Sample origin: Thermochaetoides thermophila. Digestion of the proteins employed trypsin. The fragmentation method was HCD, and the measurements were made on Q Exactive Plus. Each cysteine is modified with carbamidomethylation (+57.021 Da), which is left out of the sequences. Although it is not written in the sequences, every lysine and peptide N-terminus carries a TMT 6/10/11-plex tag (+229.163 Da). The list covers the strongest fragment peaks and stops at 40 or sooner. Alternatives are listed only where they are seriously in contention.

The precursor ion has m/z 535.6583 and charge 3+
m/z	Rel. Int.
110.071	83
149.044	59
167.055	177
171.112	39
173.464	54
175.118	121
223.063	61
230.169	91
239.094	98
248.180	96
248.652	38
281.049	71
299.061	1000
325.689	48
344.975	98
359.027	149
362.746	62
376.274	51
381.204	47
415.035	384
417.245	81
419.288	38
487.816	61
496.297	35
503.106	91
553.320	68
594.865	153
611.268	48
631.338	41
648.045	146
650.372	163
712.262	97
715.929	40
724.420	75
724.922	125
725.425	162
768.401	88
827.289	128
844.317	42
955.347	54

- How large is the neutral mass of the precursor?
  Taking the proton mass 1.00728 off the m/z and then multiplying by 3 gives 1603.953 Da.

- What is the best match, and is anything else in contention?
  KHLHVDIER (prob. 99%)

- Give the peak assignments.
  immonium H = 110.07 | y1 = 175.12 | intact tag = 230.17 | b2^2 = 362.75 | y3 = 417.25 | b3^2 = 419.29 | b4^2 = 487.82 | b6^2 = 594.87 | y5 = 631.34 | b8^2 = 715.93 | y6 = 768.40

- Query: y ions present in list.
  y1, y3, y5 and y6.